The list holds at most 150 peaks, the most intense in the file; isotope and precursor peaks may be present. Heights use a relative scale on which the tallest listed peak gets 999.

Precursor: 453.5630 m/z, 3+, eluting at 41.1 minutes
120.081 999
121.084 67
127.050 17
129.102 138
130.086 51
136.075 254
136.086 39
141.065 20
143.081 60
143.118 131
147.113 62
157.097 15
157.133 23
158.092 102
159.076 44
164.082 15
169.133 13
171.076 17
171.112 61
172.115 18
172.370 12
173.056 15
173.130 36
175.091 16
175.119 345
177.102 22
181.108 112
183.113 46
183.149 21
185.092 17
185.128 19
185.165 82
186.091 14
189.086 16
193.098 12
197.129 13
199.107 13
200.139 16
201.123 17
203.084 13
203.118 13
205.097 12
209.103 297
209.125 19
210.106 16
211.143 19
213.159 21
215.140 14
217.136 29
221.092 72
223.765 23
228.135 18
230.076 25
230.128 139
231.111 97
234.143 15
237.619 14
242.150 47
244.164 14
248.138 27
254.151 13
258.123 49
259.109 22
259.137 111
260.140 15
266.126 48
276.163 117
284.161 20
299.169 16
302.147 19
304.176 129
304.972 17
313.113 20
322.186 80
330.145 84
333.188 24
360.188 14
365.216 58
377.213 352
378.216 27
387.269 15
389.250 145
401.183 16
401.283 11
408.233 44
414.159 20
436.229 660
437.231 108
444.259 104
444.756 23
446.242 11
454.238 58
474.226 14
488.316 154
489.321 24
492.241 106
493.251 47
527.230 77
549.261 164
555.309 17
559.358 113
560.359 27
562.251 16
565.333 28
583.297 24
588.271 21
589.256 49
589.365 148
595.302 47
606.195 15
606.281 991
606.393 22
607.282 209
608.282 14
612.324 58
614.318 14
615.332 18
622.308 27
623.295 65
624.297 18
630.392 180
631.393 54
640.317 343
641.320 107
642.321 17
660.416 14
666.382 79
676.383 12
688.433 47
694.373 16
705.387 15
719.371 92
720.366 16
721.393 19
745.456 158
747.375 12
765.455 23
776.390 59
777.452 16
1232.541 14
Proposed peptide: HALNFGIGGDTTR, secure, 99%
Formula: C58H91N19O19
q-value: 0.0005
Peptide ends: one end was not made by the enzyme
Residues whose order the peaks leave open: H1-A2
Peaks accounted for: 120.081 -> immonium F | 606.281 -> y_6 | 436.229 -> b_4 | 377.213 -> y_3 | 175.119 -> y_1 | 640.317 -> b_6 | 209.103 -> b_2 | 607.282 -> y_6 M+1 | 549.261 -> y_5 | 143.118 -> int. GI-28 | 304.176 -> b_3-18 | 276.163 -> y_2 | 181.108 -> a_2 | 259.137 -> y_2-17 | 437.231 -> b_4 M+1 | 641.320 -> b_6 M+1 | 492.241 -> y_4 | 158.092 -> y_1-17 | 719.371 -> y_7 | 322.186 -> b_3 | 121.084 -> immonium F M+1 | 623.295 -> b_6-17 | 171.112 -> int. GI | 776.390 -> y_8 | 612.324 -> a_6 | 589.256 -> y_6-17 | 266.126 -> y_5-18^2 | 408.233 -> a_4 | 378.216 -> y_3 M+1 | 622.308 -> b_6-18 | 230.076 -> int. GGD | 583.297 -> b_5 | 157.133 -> int. AL-28 | 177.102 -> int. FG-28 | 588.271 -> y_6-18 | 185.128 -> int. AL | 228.135 -> int. LN | 624.297 -> b_6-17 M+1 | 172.115 -> int. GI M+1 | 642.321 -> b_6 M+2 | 210.106 -> b_2 M+1 | 299.169 -> int. ALN | 200.139 -> int. LN-28 | 260.140 -> y_2-17 M+1 | 173.056 -> int. GD | 237.619 -> y_4-18^2 | 474.226 -> y_4-18 | 360.188 -> y_7^2 | 608.282 -> y_6 M+2 | 205.097 -> int. FG

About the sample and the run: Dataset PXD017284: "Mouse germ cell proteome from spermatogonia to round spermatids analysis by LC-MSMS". Source organism: Mus musculus. Recorded for this sample: material: male germ cells; fraction: fraction 5. The digest was prepared with trypsin. Instrument: Q Exactive HF, HCD.